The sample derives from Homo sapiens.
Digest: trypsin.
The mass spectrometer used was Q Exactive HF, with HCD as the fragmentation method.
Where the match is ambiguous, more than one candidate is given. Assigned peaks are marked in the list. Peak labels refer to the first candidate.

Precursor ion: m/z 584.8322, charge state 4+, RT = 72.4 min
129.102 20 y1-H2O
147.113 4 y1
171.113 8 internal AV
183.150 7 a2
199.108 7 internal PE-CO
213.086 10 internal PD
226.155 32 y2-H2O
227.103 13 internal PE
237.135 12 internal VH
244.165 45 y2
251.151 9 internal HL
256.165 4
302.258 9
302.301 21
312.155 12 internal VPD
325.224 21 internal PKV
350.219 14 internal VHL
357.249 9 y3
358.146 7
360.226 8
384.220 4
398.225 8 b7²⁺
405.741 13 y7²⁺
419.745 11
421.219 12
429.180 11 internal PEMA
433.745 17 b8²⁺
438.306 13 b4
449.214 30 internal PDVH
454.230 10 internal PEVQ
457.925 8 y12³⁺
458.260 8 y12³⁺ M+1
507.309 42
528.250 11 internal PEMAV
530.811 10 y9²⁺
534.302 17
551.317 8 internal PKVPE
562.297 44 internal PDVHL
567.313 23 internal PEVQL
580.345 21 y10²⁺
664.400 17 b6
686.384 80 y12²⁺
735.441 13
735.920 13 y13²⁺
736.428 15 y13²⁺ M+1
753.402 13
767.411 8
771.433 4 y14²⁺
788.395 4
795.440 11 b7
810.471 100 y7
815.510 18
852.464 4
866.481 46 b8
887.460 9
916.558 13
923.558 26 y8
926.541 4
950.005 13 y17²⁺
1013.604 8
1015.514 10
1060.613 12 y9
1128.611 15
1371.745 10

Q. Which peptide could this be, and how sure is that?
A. LPKVPEMAVPDVHLPEVQLPK (confidence 99%)

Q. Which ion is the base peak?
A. The identity of the m/z 810.471 peak is y7: the last 7 residues (PEVQLPK), charge 1+.